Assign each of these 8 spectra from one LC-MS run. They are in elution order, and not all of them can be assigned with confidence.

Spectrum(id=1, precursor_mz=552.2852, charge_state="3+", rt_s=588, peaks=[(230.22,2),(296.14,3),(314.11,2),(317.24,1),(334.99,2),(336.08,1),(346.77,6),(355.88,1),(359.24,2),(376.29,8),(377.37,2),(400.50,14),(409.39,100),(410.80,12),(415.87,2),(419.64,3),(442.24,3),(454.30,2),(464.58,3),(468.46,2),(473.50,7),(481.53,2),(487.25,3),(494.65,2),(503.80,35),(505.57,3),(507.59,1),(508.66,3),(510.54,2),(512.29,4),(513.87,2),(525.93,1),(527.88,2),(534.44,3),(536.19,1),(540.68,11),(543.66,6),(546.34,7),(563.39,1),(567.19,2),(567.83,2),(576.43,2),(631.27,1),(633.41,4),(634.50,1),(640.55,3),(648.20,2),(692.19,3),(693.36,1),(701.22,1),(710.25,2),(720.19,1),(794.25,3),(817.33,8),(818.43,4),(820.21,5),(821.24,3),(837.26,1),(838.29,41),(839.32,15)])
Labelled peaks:
376.29	y1
633.41	y3
817.33	y5
409.39	y5²⁺
473.50	y6²⁺
512.29	b2
710.25	b4
838.29	b5
468.46	b6²⁺
576.43	b8²⁺
640.55	b9²⁺
400.50	y5-H2O²⁺
410.80	b5-H2O²⁺
377.37	y1 M+1
634.50	y3 M+1
818.43	y5 M+1
839.32	b5 M+1
Top hit: (+229.16)-TT(+79.97)PTQPSEQK(+229.16) 0.75; else (+229.16)-T(+79.97)TPTQPSEQK(+229.16) 0.20
The site of the modification is ambiguous.

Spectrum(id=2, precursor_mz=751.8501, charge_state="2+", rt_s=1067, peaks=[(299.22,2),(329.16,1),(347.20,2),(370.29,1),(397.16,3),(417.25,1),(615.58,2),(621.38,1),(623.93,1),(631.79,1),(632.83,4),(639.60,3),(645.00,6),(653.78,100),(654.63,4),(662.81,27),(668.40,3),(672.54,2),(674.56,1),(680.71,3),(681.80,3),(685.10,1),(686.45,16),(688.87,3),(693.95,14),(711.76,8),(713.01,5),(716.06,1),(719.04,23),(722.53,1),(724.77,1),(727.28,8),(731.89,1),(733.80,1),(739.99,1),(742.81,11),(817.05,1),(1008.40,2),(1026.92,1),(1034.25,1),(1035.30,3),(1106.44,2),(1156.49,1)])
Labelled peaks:
686.45	y6
1106.44	y9
397.16	b1
668.40	y6-H2O
1008.40	y9-H3PO4
719.04	b4-H3PO4
742.81	precursor-H2O²⁺
Top hit: (+229.16)-S(+79.97)PRS(+79.97)PLEATR 0.90
Theoretical neutral mass: 1501.6894 Da; Mass error: -2.5 ppm; Bond coverage: 2 of 9; Stretches of unproven order: P2-S4, P5-R10

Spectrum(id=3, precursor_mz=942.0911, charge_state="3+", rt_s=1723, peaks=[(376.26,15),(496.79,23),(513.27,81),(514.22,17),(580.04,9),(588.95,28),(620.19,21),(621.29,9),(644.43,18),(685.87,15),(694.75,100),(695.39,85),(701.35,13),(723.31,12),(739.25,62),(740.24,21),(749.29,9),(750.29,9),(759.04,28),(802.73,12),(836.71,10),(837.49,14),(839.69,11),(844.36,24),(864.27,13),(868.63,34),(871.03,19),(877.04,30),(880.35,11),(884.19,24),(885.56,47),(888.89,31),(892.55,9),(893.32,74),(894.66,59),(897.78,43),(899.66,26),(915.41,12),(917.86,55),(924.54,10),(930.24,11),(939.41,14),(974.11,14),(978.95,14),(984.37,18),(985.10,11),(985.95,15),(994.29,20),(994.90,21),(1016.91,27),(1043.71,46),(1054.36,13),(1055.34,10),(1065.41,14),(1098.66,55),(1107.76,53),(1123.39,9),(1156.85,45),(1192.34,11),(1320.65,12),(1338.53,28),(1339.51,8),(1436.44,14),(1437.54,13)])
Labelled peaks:
513.27	y5
739.25	y7
939.41	y9
1054.36	y10
1436.44	y14
644.43	b3
701.35	b4
496.79	b7²⁺
588.95	b9²⁺
694.75	b11²⁺
723.31	b12²⁺
759.04	b13²⁺
802.73	b14²⁺
978.95	b17²⁺
1043.71	b18²⁺
1156.85	b20²⁺
1123.39	y11-H3PO4
1338.53	y14-H3PO4
877.04	b15-H2O²⁺
894.66	b16-H3PO4²⁺
930.24	b17-H3PO4²⁺
1107.76	b20-H3PO4²⁺
868.63	y17²⁺ or y8
514.22	y5 M+1
740.24	y7 M+1
1055.34	y10 M+1
1339.51	y14-H3PO4 M+1
1437.54	y14 M+1
Top hit: (+229.16)-REEGPPPPSPDGASS(+79.97)DAEPEPPSGR 0.85; else (+229.16)-REEGPPPPSPDGAS(+79.97)SDAEPEPPSGR 0.15
The site of the modification is ambiguous.
Theoretical neutral mass: 2823.2552 Da; Mass error: -1.3 ppm; Bond coverage: 13 of 24; Stretches of unproven order: R1-E3, P8-S9, P10-D11, P19-E20, P21-R25

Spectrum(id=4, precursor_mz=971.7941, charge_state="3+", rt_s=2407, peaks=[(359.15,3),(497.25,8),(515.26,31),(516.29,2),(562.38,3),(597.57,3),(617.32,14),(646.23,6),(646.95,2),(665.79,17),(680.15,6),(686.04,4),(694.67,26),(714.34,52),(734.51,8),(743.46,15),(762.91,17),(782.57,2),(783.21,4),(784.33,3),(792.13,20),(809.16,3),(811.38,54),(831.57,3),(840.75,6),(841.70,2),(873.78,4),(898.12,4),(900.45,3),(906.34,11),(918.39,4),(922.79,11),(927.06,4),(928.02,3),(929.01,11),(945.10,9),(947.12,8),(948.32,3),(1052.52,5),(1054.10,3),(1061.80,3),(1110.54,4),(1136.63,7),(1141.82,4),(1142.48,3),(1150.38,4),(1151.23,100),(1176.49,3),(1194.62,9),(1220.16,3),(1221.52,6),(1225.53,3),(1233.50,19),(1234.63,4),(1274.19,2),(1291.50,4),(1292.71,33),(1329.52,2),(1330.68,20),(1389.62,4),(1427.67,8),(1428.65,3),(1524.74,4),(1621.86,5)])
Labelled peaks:
1136.63	y8
1233.50	y9
617.32	y9²⁺
1330.68	y10
665.79	y10²⁺
1427.67	y11
714.34	y11²⁺
1524.74	y12
762.91	y12²⁺
1621.86	y13
811.38	y13²⁺
1054.10	y17²⁺
1151.23	y19²⁺
1221.52	b8
1292.71	b9
1389.62	b10
1110.54	b18²⁺
515.26	b3-H3PO4
562.38	b8-H3PO4²⁺
1194.62	b9-H3PO4
743.46	b12-H3PO4²⁺
792.13	b13-H3PO4²⁺
929.01	b15-H2O²⁺
1061.80	b18-H3PO4²⁺
694.67	y4 or b11-H3PO4²⁺
516.29	b3-H3PO4 M+1
1428.65	y11 M+1
Top hit: (+229.16)-ESS(+79.97)PPREEAPPPPPPTEDSC(+57.02)AK(+229.16) 0.95
Theoretical neutral mass: 2912.3669 Da; Mass error: -2.2 ppm; Bond coverage: 10 of 21; Stretches of unproven order: E1-S3, R6-E8, P15-D18, S19-K22

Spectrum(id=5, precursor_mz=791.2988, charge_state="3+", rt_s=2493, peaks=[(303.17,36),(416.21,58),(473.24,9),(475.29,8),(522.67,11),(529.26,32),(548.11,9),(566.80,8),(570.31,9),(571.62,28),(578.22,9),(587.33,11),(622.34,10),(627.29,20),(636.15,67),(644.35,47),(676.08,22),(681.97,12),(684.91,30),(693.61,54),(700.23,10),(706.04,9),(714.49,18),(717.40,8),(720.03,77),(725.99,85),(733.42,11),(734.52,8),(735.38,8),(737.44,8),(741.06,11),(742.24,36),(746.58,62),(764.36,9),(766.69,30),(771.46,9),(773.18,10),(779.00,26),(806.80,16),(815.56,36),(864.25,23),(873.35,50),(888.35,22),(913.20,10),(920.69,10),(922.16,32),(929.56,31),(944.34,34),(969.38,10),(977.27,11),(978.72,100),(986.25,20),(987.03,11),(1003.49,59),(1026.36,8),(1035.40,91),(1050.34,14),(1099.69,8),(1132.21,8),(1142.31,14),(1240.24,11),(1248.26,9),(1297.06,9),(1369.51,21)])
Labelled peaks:
303.17	y2
416.21	y3
529.26	y4
644.35	y5
888.35	y7
1003.49	y8
566.80	y9²⁺
700.23	b4
944.34	b6
1240.24	b8
1369.51	b9
922.16	b13²⁺
978.72	b14²⁺
1035.40	b15²⁺
1099.69	b16²⁺
627.29	y5-NH3
622.34	y10-H2O²⁺
717.40	b5-H3PO4
1142.31	b8-H3PO4
571.62	b8-H3PO4²⁺
636.15	b9-H3PO4²⁺
873.35	b13-H3PO4²⁺
1026.36	b15-H2O²⁺
1050.34	b16-H3PO4²⁺
Top hit: (+229.16)-TS(+79.97)SDDES(+79.97)EEDEDDLLQR 0.45; else (+229.16)-TSS(+79.97)DDES(+79.97)EEDEDDLLQR 0.30; else (+229.16)-T(+79.97)SSDDES(+79.97)EEDEDDLLQR 0.20
The site of the modification is ambiguous.

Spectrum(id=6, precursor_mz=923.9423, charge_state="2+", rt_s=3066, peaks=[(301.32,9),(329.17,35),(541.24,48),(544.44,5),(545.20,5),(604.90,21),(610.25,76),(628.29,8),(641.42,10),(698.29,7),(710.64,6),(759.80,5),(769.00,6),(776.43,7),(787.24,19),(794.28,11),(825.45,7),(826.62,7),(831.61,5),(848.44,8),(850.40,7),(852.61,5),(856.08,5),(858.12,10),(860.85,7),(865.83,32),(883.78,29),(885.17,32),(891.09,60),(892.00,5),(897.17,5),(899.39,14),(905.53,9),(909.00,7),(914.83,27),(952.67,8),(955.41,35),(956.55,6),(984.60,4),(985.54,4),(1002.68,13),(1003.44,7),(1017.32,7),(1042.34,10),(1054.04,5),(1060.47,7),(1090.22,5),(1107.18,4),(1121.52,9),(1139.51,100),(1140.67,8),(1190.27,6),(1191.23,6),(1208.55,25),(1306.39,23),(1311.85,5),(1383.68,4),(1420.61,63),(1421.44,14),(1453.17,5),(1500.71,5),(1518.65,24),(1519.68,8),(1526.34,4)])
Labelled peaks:
858.12	y8
955.41	y9
1139.51	y11
1306.39	y12
1518.65	y14
759.80	y14²⁺
329.17	b1
541.24	b3
1060.47	b8
1121.52	y11-H2O
1208.55	y12-H3PO4
604.90	y12-H3PO4²⁺
1420.61	y14-H3PO4
1500.71	y14-H2O
610.25	b4-H3PO4
794.28	b6-H3PO4
301.32	a1
787.24	y7 or b5-H2O
1042.34	y10 or b8-H2O
914.83	precursor-H2O²⁺
956.55	y9 M+1
1140.67	y11 M+1
1519.68	y14 M+1
Top hit: (+229.16)-VPDS(+79.97)PSPAPSLEEGR 0.90; else (+229.16)-VPDSPS(+79.97)PAPSLEEGR 0.10
The site of the modification is ambiguous.
Theoretical neutral mass: 1845.8713 Da; Mass error: -0.7 ppm; Bond coverage: 6 of 14; Stretches of unproven order: P2-D3, P5-S6, P9-R15

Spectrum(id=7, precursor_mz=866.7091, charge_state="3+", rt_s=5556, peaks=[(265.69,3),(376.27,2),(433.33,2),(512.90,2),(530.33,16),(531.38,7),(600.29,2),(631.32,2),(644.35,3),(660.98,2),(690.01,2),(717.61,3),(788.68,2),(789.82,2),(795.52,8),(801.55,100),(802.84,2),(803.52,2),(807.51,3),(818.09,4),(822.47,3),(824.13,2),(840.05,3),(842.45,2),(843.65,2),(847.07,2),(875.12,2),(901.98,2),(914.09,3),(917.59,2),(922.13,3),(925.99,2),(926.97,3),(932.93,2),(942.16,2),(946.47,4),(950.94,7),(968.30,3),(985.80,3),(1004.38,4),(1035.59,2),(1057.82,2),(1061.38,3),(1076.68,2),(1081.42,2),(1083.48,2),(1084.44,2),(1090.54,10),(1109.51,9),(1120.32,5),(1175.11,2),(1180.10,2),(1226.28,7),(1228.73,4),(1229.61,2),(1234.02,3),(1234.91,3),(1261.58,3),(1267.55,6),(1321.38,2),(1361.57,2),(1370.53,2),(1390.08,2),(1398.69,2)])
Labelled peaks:
968.30	b6
1081.42	b7
950.94	b14²⁺
600.29	y6-H3PO4
660.98	y12-H3PO4²⁺
946.47	y17-H3PO4²⁺
789.82	b12-H3PO4²⁺
Top hit: (+229.16)-ESYTEEIVS(+79.97)EAESHVS(+79.97)GISR 0.40; else (+229.16)-ESYTEEIVS(+79.97)EAESHVSGIS(+79.97)R 0.40
The site of the modification is ambiguous.

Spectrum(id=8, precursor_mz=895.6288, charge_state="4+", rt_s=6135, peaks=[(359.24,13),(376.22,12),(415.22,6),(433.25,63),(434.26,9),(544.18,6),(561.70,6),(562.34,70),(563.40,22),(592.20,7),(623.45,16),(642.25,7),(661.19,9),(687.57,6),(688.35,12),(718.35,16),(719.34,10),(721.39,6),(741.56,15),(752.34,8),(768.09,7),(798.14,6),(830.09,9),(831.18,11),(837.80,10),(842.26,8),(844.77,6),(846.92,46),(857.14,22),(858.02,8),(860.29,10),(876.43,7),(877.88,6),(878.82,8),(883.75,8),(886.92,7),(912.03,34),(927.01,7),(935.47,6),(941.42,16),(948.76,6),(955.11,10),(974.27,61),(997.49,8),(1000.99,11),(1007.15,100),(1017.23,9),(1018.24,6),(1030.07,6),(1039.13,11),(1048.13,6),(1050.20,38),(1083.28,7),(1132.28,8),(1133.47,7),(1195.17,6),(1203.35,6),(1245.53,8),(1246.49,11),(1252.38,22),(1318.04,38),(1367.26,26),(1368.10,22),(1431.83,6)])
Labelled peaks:
376.22	y1
433.25	y2
562.34	y3
718.35	y5
1039.13	y15²⁺
359.24	b1
642.25	b4
1245.53	b9
623.45	b9²⁺
1252.38	b18²⁺
1367.26	b20²⁺
415.22	y2-H2O
1030.07	y15-H2O²⁺
661.19	y10²⁺ or y4
434.26	y2 M+1
563.40	y3 M+1
Top hit: (+229.16)-EPGEVEFDIEEDYT(+79.97)T(+79.97)DEDMVEGVEGK(+229.16) 0.55; else (+229.16)-EPGEVEFDIEEDY(+79.97)T(+79.97)TDEDMVEGVEGK(+229.16) 0.20; else (+229.16)-EPGEVEFDIEEDY(+79.97)TT(+79.97)DEDMVEGVEGK(+229.16) 0.20
The site of the modification is ambiguous.

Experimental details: Sampled organism(s): Homo sapiens. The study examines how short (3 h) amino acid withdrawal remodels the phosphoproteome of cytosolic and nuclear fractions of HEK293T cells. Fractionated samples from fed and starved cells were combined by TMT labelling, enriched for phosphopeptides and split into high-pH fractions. The sample: strain: HEK293T; material: cells; extract: phosphopeptide enrichment (Fe-NTA); fraction: 2. Digested with trypsin. The instrument was Orbitrap Fusion Lumos, and the fragmentation method was CID. Fragment masses are of low resolution, good to about 0.5 m/z.